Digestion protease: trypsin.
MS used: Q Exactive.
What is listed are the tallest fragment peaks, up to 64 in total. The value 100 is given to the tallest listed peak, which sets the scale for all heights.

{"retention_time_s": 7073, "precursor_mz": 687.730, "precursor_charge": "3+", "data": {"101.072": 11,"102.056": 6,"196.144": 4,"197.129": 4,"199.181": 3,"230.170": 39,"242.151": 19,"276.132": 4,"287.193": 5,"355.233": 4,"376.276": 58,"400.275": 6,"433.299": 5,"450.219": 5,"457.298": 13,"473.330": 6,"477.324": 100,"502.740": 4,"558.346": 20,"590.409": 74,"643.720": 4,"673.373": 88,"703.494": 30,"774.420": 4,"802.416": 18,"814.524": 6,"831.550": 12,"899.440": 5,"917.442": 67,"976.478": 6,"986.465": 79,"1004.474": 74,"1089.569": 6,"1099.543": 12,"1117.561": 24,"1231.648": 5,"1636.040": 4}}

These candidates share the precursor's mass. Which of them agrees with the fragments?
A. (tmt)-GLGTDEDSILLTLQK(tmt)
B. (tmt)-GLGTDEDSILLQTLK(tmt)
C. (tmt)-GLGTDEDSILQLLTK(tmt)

C; (tmt)-GLGTDEDSILQLLTK(tmt). Count of matched b and y ions: 11 for A, 12 for B and 14 for C.

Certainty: very strong, 99%
Annotated peaks: y2 = 477.324; b5 = 673.373; b8-H2O = 986.465; y3 = 590.409; b8 = 1004.474; b7 = 917.442; y1 = 376.276; tag ion = 230.170; y4 = 703.494; b9 = 1117.561; b4 = 558.346; internal LQ = 242.151; b6 = 802.416; b3 = 457.298; b9-H2O = 1099.543; y5 = 831.550; imm Q = 101.072; y5-NH3 = 814.524; a8 = 976.478; a9 = 1089.569; imm E = 102.056; b2 = 400.275; b7-H2O = 899.440; b1 = 287.193; a6 = 774.420; internal ILQ = 355.233